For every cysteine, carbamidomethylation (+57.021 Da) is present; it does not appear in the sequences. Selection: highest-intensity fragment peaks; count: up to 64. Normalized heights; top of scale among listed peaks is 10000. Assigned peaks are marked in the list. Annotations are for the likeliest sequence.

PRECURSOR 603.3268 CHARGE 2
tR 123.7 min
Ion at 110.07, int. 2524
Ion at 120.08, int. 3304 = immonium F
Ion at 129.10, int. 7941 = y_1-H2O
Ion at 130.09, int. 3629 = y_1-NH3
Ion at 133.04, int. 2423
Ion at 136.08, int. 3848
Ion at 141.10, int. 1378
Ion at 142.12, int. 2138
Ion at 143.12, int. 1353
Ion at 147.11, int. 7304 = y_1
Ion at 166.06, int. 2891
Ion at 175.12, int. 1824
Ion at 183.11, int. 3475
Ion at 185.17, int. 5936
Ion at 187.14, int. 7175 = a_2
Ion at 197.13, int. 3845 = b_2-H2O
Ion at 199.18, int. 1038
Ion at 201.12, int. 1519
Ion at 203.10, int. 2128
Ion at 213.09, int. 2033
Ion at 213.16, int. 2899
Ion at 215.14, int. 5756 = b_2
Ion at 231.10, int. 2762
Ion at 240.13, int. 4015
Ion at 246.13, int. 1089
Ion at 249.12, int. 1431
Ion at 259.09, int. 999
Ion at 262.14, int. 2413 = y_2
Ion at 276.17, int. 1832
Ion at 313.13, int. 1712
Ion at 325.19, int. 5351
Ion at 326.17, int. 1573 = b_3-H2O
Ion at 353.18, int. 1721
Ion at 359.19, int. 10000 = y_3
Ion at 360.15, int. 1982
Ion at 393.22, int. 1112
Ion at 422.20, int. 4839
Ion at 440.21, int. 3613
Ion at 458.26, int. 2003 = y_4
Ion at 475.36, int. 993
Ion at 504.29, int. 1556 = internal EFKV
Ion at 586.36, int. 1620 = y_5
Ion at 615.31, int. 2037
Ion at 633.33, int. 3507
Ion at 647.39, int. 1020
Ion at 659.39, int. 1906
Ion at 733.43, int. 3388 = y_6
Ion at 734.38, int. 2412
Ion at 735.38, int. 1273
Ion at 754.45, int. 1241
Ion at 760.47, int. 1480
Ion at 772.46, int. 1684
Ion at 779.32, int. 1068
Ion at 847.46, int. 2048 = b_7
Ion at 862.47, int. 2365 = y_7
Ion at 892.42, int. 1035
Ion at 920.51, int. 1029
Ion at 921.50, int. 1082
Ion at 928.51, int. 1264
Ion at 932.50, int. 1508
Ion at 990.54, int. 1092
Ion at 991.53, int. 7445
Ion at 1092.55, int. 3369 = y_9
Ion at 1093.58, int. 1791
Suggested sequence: ITEEFKVPDK
Confidence in the match: 0.99
PTMs: none | Calculated monoisotopic mass: 1204.6340 Da | Mass error: +4.2 ppm | Share of listed intensity explained: 40% | Bonds covered: 9 of 9 | Source protein: Far upstream element-binding protein 3 (FUBP3, Q96I24) | Protein positions: 78-87 | Neutral mass: 1204.639 Da | Order not shown by the fragments: none

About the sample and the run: The sample was taken from Homo sapiens. Sample conditions: strain: HEK293T; material: cells; method: Q Exactive, data-dependent MS/MS. The data were collected using HCD fragmentation.